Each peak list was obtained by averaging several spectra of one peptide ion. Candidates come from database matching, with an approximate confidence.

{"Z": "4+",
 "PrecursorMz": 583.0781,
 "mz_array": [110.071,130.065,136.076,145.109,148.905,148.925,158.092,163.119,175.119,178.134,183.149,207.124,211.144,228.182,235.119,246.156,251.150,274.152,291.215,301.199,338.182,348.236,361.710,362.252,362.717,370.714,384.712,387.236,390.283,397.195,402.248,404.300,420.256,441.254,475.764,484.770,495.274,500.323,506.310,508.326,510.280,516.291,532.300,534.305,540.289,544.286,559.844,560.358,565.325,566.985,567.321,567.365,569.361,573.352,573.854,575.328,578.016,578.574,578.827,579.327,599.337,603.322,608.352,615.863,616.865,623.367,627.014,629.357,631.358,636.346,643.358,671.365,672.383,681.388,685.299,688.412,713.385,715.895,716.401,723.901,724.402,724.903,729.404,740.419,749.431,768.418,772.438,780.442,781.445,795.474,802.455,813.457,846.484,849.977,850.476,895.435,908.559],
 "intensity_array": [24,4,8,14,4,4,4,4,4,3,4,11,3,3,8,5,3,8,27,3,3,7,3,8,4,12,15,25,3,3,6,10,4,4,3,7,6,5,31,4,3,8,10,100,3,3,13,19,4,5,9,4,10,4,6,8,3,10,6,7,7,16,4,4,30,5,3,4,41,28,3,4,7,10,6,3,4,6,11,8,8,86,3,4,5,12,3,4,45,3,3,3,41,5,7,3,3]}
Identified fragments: y1 +R (175.119) | y2 +Y (338.182) | y4 +QL (579.327) | y5 +G (636.346) | y6 +I (749.431) | y7 +P (846.484) | y8(2+) +K(itraq4) (559.844) | y9(2+) +N (616.865) | y10(2+) +E (681.388) | y11(2+) +S (724.903) | y12(2+) +I (781.445) | y13(2+) +H (849.977) | y13(3+) (566.985) | y14(3+) +P (599.337) | b1 +(itraq4)-E (274.152) | b2 +L (387.236) | b3 +F (534.305) | b4 +P (631.358) | b5 +H (768.418) | b5(2+) (384.712) | b6(2+) +I (441.254) | b7(2+) +S (484.770) | b10(3+) +ENK(itraq4) (495.274) | b12(3+) +PI (565.325) | b14(3+) +GQ (627.014) | y1-NH3 (158.092) | y9-NH3(2+) (608.352) | y10-H2O(2+) (672.383) | y11-H2O(2+) (715.895) | y12-H2O(2+) (772.438) | b3-H2O (516.291) | b7-H2O(2+) (475.764) | b8-H2O(2+) (540.289) | a1 (246.156) | a3 (506.310) | a5 (740.419) | parent-H2O(4+) (578.574) | parent-NH3(4+) (578.827) | internal PI-CO (183.149) | internal PH-CO (207.124) | internal PI (211.144) | internal PH (235.119) | internal HI (251.150) | internal SENK(itraq4) (603.322) | imm. H (110.071) | imm. Y (136.076) | whole tag (145.109) | y13(3+)+i (567.321) | y11-H2O(2+)+i (716.401) | y13(2+)+i (850.476)
Proposed sequence: (itraq4)-ELFPHISENK(itraq4)PIGQLYR, 0.99
Mods: an iTRAQ 4-plex tag on the N-terminus and an iTRAQ 4-plex tag on K10 | Formula: C102[13C]6H169N27[15N]2O28 | Calculated monoisotopic mass: 2328.2834 Da | Source protein: Rhoptry surface protein CERLI1 (CERLI1, O96188) | Protein's organism: Plasmodium falciparum

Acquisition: Species sampled: Plasmodium falciparum. Fragmentation method: HCD.